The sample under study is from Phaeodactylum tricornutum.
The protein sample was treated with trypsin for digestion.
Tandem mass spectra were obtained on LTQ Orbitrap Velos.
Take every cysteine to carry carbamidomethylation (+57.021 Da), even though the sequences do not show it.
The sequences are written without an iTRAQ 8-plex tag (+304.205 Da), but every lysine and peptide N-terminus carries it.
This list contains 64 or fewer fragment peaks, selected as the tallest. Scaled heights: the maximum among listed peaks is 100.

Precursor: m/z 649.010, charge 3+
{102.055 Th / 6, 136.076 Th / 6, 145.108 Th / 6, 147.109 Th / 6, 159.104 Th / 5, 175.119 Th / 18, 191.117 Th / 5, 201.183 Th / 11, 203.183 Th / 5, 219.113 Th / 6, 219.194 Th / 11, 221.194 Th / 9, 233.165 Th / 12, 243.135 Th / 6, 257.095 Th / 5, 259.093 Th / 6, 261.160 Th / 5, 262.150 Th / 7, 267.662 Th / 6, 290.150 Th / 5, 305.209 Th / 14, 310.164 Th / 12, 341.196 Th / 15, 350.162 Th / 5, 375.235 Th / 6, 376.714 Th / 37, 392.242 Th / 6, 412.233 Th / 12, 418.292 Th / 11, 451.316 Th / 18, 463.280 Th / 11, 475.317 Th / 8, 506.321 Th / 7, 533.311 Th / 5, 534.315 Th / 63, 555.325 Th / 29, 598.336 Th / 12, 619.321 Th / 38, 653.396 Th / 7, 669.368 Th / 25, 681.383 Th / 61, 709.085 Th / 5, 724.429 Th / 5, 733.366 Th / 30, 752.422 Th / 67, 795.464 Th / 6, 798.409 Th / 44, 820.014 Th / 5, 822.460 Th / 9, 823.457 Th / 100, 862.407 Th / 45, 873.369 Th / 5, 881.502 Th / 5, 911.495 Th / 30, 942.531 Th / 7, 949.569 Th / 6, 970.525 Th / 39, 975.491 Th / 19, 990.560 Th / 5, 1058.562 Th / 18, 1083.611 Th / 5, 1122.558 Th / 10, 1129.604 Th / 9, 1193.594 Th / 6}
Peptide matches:
1) SAAFAAFLENPM[+15.9949]ISR (almost certain)
Mods: oxidation on M12; Calculated monoisotopic mass: 1944.0082 Da; Measured neutral mass: 1944.008 Da
Ion assignments:
175.12,y1
262.15,y2
375.24,y3
619.32,y5
310.16,y5 2+
733.37,y6
862.41,y7
975.49,y8
1122.56,y9
1193.59,y10
392.24,b1
463.28,b2
534.32,b3
681.38,b4
752.42,b5
823.46,b6
970.53,b7
1083.61,b8
555.33,y5-CH4SO
669.37,y6-CH4SO
798.41,y7-CH4SO
911.50,y8-CH4SO
1058.56,y9-CH4SO
506.32,a3
724.43,a5
795.46,a6
942.53,a7
191.12,AF-CO internal
219.11,AF internal
233.17,FL-CO internal
243.14,LE internal
261.16,FL internal
290.15,AAF internal
102.06,imm(E)
305.21,intact tag